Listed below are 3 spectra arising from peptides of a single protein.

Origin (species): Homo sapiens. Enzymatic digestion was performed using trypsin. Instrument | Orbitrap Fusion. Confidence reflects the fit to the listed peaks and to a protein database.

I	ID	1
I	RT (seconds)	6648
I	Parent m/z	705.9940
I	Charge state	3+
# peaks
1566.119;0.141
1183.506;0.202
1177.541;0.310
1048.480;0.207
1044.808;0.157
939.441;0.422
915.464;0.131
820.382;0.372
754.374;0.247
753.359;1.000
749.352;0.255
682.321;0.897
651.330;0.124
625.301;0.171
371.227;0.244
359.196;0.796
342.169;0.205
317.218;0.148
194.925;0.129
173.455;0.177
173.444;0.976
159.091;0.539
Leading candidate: DNDKYIALDEWAGC[Carboxymethyl]FGIK, very strong, 99%
Peak labels: 159.091 imm. W; 317.218 y3; 625.301 y5; 682.321 y6; 749.352 b6; 753.359 y7; 820.382 b7; 915.464 b8-H2O; 939.441 y8; 1177.541 b10; 1183.506 y10

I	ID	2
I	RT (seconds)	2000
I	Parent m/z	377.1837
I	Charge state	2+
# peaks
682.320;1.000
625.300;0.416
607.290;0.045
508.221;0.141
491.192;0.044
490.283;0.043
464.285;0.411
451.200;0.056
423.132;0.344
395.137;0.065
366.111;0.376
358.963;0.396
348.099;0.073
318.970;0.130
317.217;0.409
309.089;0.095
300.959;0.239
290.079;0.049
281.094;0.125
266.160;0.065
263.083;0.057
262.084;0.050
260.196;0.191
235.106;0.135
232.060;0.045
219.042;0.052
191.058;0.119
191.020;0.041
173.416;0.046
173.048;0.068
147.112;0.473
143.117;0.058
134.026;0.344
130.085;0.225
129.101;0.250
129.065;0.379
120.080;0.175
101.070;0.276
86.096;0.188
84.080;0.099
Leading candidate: AGC[Carboxymethyl]FGIK, very strong, 99%
Peak labels: 84.080 imm. K-NH3; 86.096 imm. L/I; 101.070 a2; 120.080 imm. F; 129.065 b2; 129.101 y1-H2O; 130.085 y1-NH3; 147.112 y1; 219.042 internal GC[Carboxymethyl]; 260.196 y2; 262.084 a3; 281.094 internal C[Carboxymethyl]F-CO; 290.079 b3; 309.089 internal C[Carboxymethyl]F; 317.217 y3; 366.111 internal GC[Carboxymethyl]F; 423.132 internal GC[Carboxymethyl]FG; 464.285 y4; 625.300 y5; 682.320 y6

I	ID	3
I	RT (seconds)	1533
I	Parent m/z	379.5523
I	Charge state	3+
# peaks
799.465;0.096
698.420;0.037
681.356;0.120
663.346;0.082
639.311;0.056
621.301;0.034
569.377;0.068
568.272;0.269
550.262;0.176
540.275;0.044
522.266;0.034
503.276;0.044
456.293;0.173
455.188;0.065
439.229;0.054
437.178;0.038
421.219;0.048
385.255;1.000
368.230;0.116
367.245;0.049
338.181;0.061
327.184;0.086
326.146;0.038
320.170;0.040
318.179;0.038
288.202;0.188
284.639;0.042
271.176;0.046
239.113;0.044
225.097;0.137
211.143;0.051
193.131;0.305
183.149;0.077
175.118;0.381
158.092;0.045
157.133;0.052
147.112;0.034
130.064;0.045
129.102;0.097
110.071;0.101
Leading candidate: LSHTELAPLR, very strong, 99%
Peak labels: 110.071 imm. H; 158.092 y1-NH3; 175.118 y1; 183.149 internal PL-CO; 193.131 y3²⁺; 211.143 internal PL; 225.097 internal SH; 239.113 internal HT; 271.176 y2-NH3; 284.639 b5²⁺; 288.202 y2; 320.170 b3-H2O; 326.146 internal SHT; 338.181 b3; 367.245 y3-H2O; 368.230 y3-NH3; 385.255 y3; 421.219 b4-H2O; 439.229 b4; 455.188 internal SHTE; 456.293 y4; 503.276 y9-H2O²⁺; 540.275 a5; 550.262 b5-H2O; 568.272 b5; 569.377 y5; 663.346 b6-H2O; 681.356 b6; 698.420 y6; 799.465 y7

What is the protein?
SPARC (SPARC, P09486).

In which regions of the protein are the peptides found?
LSHTELAPLR (247-256), DNDKYIALDEWAGCFGIK (276-293), AGCFGIK (287-293).

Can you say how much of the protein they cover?
Coverage 9% (28/303 residues).